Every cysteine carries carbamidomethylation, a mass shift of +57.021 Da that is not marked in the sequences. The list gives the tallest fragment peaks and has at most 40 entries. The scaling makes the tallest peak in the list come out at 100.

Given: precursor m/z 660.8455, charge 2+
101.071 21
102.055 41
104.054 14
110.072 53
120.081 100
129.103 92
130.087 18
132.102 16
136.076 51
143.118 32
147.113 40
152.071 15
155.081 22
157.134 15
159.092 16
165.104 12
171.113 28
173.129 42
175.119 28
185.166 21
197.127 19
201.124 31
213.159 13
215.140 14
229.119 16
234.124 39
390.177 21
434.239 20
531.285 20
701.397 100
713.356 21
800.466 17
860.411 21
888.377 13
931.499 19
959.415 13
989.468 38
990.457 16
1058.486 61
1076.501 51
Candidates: {"VAGVRDDFESLL": "near certain"}
Mods: none; Elemental formula: C58H93N15O20; Calculated mass: 1319.6721 Da; Precursor error: +3.3 ppm; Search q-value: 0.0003; Source protein: PTS system maltose-specific EIICB component (glvC, B0MHX6); Protein positions: 507-518; Protein's organism: Anaerostipes caccae; Order not fixed by the main ion series: V1-A2, G3-D7, F8-E9
Annotated peaks: {"y_1": 132.102, "b_2": 171.113, "b_7": 713.356, "b_9": 989.468, "b_10": 1076.501, "b_10-H2O": 1058.486, "a_2": 143.118, "immonium E": 102.055, "immonium F": 120.081}

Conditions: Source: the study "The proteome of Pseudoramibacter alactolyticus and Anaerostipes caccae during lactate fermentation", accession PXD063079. The study covers Anaerostipes caccae and Pseudoramibacter alactolyticus. Conditions of this sample: material: cells; time: mid-exponential phase. Enzyme used for proteolysis: trypsin. For these measurements the instrument was Q Exactive and fragmentation was done by HCD.